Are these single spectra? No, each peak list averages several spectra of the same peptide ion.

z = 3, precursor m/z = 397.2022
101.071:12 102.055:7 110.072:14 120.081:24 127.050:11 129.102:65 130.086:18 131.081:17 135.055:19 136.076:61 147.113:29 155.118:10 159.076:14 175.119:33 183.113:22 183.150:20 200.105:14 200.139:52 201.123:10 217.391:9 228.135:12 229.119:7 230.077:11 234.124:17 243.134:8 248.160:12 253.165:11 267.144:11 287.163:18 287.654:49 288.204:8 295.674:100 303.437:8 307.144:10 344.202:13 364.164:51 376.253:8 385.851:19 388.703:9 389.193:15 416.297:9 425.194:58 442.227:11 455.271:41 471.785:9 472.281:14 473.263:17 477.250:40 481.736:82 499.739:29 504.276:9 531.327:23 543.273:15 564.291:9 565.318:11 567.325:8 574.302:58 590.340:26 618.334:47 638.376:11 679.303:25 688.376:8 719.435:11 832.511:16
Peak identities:
  175.119 y1 +R
  267.144 y4^2 +RSD
  425.194 y8^2
  481.736 y9^2 +L
  228.135 b2 +NL
  499.739 b10-NH3^2
  200.139 a2
Putative IDs:
- NLLGSGDRSDR (confidence 90%)
Modifications: none
Calculated monoisotopic mass: 1188.5847 Da
Organism: Escherichia coli
Order taken from the database: N1-L2, G4-D7, R8-D10

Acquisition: Species: Escherichia coli. Method used for fragmentation: HCD.